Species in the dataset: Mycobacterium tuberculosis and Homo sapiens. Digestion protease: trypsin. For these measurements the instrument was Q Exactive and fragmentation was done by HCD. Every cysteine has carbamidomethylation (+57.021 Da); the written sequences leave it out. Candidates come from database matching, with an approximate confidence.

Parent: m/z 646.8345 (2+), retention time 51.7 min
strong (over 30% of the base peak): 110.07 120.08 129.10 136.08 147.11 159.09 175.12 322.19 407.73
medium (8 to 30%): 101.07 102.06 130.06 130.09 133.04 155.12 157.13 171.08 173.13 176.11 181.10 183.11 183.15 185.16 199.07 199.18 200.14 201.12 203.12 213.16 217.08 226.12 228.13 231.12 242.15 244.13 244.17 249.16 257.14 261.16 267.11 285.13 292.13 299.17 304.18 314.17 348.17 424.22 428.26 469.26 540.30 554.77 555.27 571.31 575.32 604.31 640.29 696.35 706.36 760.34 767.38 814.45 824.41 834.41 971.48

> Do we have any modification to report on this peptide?
No modification to report.

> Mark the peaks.
147.11 y1+ +K | 261.16 y2+ +N | 424.22 y3+ +Y | 640.29 y5+ +SE | 824.41 y7+ +AI | 971.48 y8+ +F | 554.77 y9++ +H | 322.19 b3+ +ALH | 469.26 b4+ +F | 129.10 y1-H2O+ | 130.09 y1-NH3+ | 244.13 y2-NH3+ | 304.18 b3-H2O+ | 157.13 a2+ | 102.06 E immonium | 110.07 H immonium | 120.08 F immonium | 136.08 Y immonium | 555.27 y9++ M+1

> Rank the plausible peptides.
ALHFAISEYNK (secure)